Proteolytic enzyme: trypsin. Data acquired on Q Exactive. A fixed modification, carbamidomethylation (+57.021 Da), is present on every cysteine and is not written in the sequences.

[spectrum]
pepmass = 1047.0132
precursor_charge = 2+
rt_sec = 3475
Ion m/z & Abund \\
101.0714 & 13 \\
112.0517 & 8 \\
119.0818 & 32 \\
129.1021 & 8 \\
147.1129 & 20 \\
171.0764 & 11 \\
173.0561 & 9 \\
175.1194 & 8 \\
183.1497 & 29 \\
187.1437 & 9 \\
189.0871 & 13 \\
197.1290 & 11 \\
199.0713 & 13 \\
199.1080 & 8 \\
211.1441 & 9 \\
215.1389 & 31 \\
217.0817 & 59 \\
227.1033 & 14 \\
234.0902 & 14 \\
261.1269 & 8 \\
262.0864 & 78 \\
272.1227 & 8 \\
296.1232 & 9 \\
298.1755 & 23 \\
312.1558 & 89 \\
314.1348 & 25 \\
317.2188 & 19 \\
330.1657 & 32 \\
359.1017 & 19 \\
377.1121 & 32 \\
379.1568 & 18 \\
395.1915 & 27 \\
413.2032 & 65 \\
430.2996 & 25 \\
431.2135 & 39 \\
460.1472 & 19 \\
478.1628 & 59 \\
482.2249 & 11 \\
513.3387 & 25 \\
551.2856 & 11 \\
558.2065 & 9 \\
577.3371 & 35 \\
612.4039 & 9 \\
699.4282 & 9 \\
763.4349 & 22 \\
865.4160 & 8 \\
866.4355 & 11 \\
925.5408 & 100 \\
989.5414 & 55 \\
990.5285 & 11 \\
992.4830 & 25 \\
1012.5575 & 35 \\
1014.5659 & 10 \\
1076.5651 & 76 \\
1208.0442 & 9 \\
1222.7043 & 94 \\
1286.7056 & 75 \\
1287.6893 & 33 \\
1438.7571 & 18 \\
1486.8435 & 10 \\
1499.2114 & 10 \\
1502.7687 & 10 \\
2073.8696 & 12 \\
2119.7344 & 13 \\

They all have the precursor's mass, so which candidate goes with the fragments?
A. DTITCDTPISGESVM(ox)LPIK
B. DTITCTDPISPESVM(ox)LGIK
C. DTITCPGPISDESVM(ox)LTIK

B fits best.

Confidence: almost certain, 99%
Ions assigned: 925.5408 (y9-CH4SO+); 1222.7043 (y12-CH4SO+); 312.1558 (b3-H2O+); 1076.5651 (y10+); 1286.7056 (y12+); 413.2032 (b4-H2O+); 217.0817 (b2+); 478.1628 (internal TCTD); 989.5414 (y9+); 431.2135 (b4+); 577.3371 (y5+); 377.1121 (internal CTD); 330.1657 (b3+); 314.1348 (internal TDP); 513.3387 (y5-CH4SO+); 430.2996 (y4+); 298.1755 (internal PIS); 763.4349 (y7+); 147.1129 (y1+); 359.1017 (internal CTD-H2O); 317.2188 (y3+); 189.0871 (a2+); 199.0713 (b2-H2O+); 1502.7687 (y14+); 296.1232 (internal TDP-H2O); 612.4039 (y6-CH4SO+); 129.1021 (y1-H2O+)